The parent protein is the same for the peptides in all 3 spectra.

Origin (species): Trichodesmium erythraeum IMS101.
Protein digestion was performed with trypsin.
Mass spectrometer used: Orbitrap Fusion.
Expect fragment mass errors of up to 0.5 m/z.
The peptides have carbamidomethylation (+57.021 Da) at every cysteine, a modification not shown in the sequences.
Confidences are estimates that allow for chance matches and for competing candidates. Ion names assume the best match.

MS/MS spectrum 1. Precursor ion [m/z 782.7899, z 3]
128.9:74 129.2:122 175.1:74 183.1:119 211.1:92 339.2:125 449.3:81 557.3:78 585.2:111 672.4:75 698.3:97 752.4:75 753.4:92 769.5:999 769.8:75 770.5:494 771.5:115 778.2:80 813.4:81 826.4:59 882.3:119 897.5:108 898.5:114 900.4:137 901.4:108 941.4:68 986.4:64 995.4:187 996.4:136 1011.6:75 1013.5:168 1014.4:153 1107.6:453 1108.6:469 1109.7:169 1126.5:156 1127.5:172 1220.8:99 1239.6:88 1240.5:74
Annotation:
175.1 y1 +R
672.4 y6
769.5 y7 +P
897.5 y8 +K
449.3 y8++
1107.6 y10 +PL
1220.8 y11 +L
585.2 b5
698.3 b6 +I
813.4 b7 +D
900.4 b8 +S
1013.5 b9 +I
1126.5 b10 +I
1239.6 b11 +L
752.4 y7-NH3
882.3 b8-H2O
995.4 b9-H2O
1108.6 b10-H2O
557.3 a5
1109.7 b10-H2O 13C
1240.5 b11 13C
Peptide candidates: {"FADNHIDSIILPLKPGTLLLR": "almost certain"}

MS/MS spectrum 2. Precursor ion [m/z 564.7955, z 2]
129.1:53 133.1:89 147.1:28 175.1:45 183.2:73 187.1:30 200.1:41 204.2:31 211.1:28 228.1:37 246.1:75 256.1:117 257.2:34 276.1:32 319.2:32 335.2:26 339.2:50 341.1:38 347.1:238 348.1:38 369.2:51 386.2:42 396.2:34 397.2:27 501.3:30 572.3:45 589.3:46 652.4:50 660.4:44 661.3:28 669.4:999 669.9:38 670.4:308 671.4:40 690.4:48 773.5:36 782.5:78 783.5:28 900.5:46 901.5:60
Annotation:
175.1 y1 +R
501.3 y4 +LNV
572.3 y5 +A
669.4 y6 +P
335.2 y6++
782.5 y7 +I
187.1 b2 +AD
347.1 b3 +C
256.1 y2-H2O
652.4 y6-NH3
319.2 a3
783.5 y7 13C
Peptide candidates: {"ADCIPALNVR": "almost certain"}

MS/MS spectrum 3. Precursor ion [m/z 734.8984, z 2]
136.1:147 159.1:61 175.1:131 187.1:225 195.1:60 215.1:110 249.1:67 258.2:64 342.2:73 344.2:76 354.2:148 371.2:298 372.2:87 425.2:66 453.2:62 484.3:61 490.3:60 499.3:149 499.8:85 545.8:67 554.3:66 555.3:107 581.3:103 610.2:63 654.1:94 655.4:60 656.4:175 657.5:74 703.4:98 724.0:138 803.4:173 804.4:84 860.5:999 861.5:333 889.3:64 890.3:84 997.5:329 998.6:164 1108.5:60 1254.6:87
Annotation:
175.1 y1 +R
371.2 y3 +PV
484.3 y4 +I
555.3 y5 +A
656.4 y6 +T
803.4 y7 +F
860.5 y8 +G
997.5 y9 +H
499.3 y9++
1254.6 y11 +EQ
215.1 b2 +TL
344.2 b3 +E
354.2 y3-NH3
490.3 y9-H2O++
1108.5 y10-NH3
554.3 y10-H2O++
187.1 a2
581.3 a5
372.2 y3 13C
657.5 y6 13C
804.4 y7 13C
861.5 y8 13C
998.6 y9 13C
Peptide candidates: {"TLEQHGFTAIPVR": "almost certain"}

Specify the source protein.
Glycine amidinotransferase (Tery_3130, Q10ZR4).

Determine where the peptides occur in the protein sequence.
ADCIPALNVR (112-121), FADNHIDSIILPLKPGTLLLR (251-271), TLEQHGFTAIPVR (338-350).

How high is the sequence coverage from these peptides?
The sequence coverage is 44 of 379 residues, equal to 12%.